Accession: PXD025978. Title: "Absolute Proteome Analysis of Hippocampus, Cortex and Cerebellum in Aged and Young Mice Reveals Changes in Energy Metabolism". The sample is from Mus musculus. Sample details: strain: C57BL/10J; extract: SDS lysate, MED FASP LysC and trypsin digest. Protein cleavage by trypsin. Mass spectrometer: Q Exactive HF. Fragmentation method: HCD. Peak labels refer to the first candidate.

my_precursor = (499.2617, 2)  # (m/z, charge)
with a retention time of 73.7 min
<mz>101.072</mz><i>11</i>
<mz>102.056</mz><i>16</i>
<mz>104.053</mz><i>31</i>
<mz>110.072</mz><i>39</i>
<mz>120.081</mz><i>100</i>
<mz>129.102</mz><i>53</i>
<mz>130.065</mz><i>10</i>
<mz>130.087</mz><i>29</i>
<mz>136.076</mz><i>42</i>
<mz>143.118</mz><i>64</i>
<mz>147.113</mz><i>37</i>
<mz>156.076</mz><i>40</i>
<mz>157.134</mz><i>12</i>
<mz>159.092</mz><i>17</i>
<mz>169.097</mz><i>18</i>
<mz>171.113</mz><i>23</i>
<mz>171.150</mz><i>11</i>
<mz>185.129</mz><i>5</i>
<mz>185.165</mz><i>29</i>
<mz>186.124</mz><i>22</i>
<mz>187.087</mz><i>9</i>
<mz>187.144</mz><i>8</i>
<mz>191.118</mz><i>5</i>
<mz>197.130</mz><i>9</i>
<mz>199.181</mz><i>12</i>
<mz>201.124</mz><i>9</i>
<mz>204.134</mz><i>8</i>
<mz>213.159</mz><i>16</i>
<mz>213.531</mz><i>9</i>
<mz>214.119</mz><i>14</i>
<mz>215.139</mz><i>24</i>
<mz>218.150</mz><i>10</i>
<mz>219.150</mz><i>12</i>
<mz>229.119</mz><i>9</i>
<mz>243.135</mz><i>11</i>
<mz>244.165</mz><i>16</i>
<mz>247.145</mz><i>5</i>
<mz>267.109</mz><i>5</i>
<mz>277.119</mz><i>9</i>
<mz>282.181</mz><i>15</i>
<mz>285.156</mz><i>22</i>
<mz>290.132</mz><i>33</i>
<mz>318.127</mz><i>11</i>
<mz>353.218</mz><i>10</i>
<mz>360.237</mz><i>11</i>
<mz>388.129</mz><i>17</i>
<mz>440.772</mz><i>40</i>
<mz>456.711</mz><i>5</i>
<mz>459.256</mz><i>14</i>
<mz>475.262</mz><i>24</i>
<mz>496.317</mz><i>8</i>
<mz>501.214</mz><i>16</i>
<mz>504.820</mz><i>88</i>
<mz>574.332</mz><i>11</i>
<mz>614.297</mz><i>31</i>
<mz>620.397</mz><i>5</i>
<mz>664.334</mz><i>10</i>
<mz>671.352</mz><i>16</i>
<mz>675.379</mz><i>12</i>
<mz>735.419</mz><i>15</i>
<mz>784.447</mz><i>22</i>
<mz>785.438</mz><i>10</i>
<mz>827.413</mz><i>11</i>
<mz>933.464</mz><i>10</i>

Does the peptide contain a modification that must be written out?
No.

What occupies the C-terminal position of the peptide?
H (histidine).

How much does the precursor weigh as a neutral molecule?
Neutral mass = 2 × (m/z − 1.00728) = 996.509 Da.

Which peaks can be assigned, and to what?
y1 at 156.076, y3 at 388.129, y4 at 501.214, y5 at 614.297, y7 at 827.413, b2 at 171.113, b3 at 285.156, y2-18 at 267.109, a2 at 143.118, Imm-E at 102.056, Imm-H at 110.072

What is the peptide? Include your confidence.
GINVILCEH
Match probability: 99%

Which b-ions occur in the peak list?
b2 and b3.

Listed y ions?
y1, y3, y4, y5 and y7.